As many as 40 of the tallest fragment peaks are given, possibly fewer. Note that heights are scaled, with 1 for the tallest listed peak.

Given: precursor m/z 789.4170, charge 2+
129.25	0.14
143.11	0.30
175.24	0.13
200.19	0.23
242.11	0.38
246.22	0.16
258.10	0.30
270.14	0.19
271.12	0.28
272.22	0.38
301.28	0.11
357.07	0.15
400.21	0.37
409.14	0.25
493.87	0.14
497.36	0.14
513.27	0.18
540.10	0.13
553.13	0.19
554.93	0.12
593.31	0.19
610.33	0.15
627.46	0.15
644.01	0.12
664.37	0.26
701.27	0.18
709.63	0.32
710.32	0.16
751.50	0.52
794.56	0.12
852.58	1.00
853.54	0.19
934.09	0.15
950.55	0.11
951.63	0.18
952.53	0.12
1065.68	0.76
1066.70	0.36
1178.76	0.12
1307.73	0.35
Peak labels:
175.24 y1
246.22 y2
409.14 y3
593.31 y5
664.37 y6
751.50 y7
852.58 y8
951.63 y9
1065.68 y10
1178.76 y11
1307.73 y12
143.11 b2
271.12 b3
400.21 b4
513.27 b5
627.46 b6
709.63 y13-18(2+)
610.33 b6-17
853.54 y8+i
952.53 y9+i
1066.70 y10+i
Matches:
  AAQELNVTSAALYAR, probability 99%
Mods: none
Precursor mass error: -0.9 ppm
Bond coverage: 12 of 14
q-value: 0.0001
Order not fixed by the main ion series: A11-L12

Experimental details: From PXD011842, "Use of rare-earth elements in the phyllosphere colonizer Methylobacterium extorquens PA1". Taxon: Methylorubrum extorquens PA1. Experimental condition: strain: PA1; material: bacterial cells. For digestion, trypsin was used. Peptides were fragmented with HCD and the spectra were recorded on Orbitrap Fusion. Fragments were measured at unit resolution, so match them within 0.5 m/z.